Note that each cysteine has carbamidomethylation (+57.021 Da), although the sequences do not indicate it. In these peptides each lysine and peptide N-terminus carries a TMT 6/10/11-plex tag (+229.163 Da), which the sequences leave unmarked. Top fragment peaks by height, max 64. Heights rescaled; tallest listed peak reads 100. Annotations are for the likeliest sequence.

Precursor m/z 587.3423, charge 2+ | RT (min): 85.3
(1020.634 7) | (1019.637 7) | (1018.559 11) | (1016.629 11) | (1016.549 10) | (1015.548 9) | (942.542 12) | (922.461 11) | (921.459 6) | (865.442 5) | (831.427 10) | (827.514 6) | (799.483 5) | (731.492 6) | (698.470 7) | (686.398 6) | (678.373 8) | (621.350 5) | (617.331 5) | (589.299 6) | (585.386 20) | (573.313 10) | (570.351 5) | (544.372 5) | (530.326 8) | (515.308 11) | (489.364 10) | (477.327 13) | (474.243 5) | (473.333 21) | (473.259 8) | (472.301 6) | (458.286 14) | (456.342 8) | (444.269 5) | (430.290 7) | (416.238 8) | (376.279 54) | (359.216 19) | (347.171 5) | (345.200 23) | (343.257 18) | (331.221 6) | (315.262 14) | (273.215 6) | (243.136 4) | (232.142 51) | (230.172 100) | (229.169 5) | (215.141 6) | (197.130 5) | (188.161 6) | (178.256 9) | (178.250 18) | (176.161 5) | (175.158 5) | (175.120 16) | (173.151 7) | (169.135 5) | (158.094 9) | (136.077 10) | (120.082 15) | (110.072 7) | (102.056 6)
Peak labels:
y1 +R: 175.120
y2 +G: 232.142
y3 +D: 347.171
y5 +LE: 589.299
y7 +LE: 831.427
b1 +I: 343.257
b2 +L: 456.342
b3 +E: 585.386
b4 +L: 698.470
b5 +E: 827.514
b6 +D: 942.542
y1-17: 158.094
a1: 315.262
imm. E: 102.056
cleaved tag: 230.172
Proposed peptide: ILELEDGR (99%)
Modifications: only the fixed ones; Theoretical neutral mass: 1172.6604 Da; Mass error: +8.2 ppm; Cleavages seen: 7 of 7; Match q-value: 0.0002; From protein: ABC transporter related (Dhaf_1085, B8FZS1); Residues: 148-155; Taxon: Desulfitobacterium hafniense; Order not shown by the fragments: none

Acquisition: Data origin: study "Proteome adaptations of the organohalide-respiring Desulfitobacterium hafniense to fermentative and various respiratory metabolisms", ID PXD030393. The sample analysed here came from Desulfitobacterium hafniense DCB-2. Sample conditions: strain: DCB-2; material: cells; extract: OFF-Gel peptide fraction; fraction: 01. Digestion: trypsin. Fragment spectra were generated by HCD and measured on Orbitrap Fusion Lumos.